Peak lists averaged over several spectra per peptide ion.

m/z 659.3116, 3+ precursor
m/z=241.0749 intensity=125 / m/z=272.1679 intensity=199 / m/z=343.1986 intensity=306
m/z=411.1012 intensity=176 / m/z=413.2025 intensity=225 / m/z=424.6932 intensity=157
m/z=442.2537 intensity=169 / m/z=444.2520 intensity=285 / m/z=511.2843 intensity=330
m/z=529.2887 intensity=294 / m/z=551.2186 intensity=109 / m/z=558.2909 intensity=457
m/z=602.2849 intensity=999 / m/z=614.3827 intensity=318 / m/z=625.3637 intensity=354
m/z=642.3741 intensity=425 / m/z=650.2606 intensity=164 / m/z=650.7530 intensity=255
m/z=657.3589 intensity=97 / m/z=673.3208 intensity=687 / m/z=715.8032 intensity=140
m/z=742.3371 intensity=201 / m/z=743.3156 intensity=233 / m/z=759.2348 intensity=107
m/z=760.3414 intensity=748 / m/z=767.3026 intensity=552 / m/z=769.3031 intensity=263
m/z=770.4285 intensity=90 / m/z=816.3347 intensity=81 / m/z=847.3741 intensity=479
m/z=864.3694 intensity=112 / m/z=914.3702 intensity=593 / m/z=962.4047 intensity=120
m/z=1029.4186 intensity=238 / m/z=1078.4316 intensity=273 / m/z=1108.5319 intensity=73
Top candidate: TLVQSLQEDDSSDNTAPR
Estimated confidence: 99%
Alternatives: -
Modified residues: none; Calculated mass: 1974.9130 Da; Matched intensity: 53%
Peak identities: y2 (272.17), y3 (343.20), b4 (442.25), y4 (444.25), b5-H2O (511.28), b5 (529.29), y5 (558.29), a6 (614.38), b6 (642.37), y6 (673.32), y13-NH3²⁺ (715.80), y7-H2O (742.34), y7-NH3 (743.32), y7 (760.34), b7 (770.43), y8 (847.37), y9 (962.40)

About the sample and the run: Taxonomy: Zea mays. Method used for fragmentation: CID.